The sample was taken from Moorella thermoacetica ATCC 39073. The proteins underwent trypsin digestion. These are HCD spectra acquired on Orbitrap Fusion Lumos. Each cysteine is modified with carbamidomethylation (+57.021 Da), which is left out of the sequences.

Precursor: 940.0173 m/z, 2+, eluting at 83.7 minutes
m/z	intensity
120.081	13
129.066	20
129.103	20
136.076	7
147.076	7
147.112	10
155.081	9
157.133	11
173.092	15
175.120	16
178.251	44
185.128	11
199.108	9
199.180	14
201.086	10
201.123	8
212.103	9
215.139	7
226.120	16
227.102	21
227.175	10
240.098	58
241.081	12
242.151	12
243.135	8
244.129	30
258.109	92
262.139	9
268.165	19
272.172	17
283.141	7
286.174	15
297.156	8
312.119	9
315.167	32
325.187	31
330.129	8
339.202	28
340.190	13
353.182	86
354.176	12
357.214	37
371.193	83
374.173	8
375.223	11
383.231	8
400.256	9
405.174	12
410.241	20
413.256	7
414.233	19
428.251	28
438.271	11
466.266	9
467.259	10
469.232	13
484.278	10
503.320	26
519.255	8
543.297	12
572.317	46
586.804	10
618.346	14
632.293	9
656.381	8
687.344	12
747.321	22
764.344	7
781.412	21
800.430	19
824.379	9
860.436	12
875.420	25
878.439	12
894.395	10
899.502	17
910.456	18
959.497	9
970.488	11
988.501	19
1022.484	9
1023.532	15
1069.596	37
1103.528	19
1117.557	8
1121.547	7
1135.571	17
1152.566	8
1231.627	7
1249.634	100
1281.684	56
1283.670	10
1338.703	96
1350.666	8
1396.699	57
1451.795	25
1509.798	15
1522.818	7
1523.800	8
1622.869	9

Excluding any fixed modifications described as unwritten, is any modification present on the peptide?
No, none to report.

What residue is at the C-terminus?
Arginine, symbol R.

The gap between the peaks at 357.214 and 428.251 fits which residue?
gap=71.037; residue=alanine (A); residue mass=71.037

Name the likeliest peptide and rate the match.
{"AITAAIGPDGLVLDQATPR": "near certain"}

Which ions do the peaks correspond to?
1338.703: y13
1281.684: y12
572.317: y5
357.214: b4
1069.596: y10
244.129: TAA internal
339.202: b4-H2O
428.251: b5
1451.795: y14
410.241: b5-H2O
800.430: y7
268.165: b3-H2O
272.172: y2
899.502: y8
175.120: y1
226.120: TAA-H2O internal
286.174: b3
242.151: AIG internal
687.344: y6
185.128: b2
157.133: a2
400.256: a5
1522.818: y15

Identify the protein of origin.
Endonuclease MutS2 (mutS2, Q2RHS6), residues 138 to 156 (other genes whose proteins hold it: 1).

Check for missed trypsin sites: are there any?
Missed sites: 0.